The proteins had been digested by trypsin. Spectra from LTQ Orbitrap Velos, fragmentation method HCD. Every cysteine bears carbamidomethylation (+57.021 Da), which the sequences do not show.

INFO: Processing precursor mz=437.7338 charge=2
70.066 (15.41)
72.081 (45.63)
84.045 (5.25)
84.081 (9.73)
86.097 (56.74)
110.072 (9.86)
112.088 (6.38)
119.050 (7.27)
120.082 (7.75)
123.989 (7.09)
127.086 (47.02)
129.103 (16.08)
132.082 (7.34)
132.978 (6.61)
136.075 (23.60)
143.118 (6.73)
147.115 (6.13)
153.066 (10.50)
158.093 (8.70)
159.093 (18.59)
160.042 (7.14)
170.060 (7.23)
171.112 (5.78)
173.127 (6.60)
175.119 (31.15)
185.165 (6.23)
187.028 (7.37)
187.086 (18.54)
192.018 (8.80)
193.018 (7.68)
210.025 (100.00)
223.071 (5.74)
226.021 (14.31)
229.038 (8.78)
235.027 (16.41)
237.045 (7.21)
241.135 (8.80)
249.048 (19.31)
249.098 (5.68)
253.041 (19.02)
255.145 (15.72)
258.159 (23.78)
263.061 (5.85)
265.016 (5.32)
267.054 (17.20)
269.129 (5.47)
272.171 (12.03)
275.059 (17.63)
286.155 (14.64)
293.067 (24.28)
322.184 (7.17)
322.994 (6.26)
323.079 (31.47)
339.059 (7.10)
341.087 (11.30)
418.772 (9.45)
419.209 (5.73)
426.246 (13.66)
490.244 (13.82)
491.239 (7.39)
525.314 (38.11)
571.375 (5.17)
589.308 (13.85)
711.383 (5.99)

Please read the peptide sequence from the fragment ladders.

The precursor ion (m/z 437.7338, charge 2+) has a neutral mass of 873.453 Da.

Series: y; read from: C-terminus; start: water plus a proton (19.018):
y1 175.119: +156.101 = R
y2 272.171: +97.052 = P
y3 419.209: +147.038 = M(+15.99)
y4 490.244: +71.035 = A
y5 589.308: +99.064 = V
What is left from the last y ion to MH+: 285.15 = a gap, perhaps E + R, or V + W

Putting the steps together: {285.15}VAM[Oxidation]PR. This is not a full sequence.

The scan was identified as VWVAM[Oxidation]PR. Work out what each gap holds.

285.15 = VW (calculated 285.148)
The whole peptide comes to 873.453 Da, against 873.453 measured.

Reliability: very high, 99%
Interpreted peaks: 70.066 [P immonium] | 72.081 [V immonium] | 112.088 [R-NH3 immonium] | 158.093 [y(1)-NH3] | 159.093 [W immonium] | 175.119 [y(1)] | 255.145 [y(2)-NH3] | 258.159 [a(2)] | 272.171 [y(2)] | 286.155 [b(2)] | 419.209 [y(3)] | 426.246 [y(4)-CH4SO] | 490.244 [y(4)] | 525.314 [y(5)-CH4SO] | 589.308 [y(5)]